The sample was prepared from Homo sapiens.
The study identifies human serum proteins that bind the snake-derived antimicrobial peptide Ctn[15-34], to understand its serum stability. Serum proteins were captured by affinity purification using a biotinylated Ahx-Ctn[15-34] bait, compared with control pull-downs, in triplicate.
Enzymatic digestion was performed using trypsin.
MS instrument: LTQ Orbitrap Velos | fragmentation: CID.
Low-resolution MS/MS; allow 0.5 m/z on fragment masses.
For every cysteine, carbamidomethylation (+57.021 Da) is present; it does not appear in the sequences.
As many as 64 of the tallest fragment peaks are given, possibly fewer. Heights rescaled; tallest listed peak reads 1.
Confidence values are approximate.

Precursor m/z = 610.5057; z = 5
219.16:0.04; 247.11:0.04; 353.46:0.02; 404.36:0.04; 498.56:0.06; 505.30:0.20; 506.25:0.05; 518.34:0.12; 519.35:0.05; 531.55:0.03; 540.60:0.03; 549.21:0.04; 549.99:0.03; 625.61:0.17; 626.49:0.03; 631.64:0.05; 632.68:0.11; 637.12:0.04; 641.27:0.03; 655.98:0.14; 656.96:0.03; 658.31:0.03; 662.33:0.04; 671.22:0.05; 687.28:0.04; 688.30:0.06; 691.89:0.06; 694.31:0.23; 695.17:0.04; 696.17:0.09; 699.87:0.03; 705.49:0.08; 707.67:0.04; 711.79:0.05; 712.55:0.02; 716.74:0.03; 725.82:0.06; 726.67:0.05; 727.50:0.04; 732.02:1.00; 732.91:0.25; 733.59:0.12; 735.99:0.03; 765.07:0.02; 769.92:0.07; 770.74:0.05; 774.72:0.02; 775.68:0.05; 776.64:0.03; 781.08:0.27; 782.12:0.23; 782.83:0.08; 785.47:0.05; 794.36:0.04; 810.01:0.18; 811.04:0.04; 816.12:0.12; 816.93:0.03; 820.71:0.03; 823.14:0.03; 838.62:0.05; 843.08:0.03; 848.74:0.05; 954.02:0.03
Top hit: IHWESASLLRSEETKENEGFTVTAEGK 99%
Mods: none; Elemental formula: C132H206N36O47; Mass error: +2.8 ppm; Cleavages seen: 3 of 26; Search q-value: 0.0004; Protein: Complement C3 (C3, P01024); Position in protein: 1311-1337; Residues the ladder does not order: I1-T21, A24-K27
Matched peaks: y4 404.36; y5 505.30; b21+++ 816.12; y5 M+1 506.25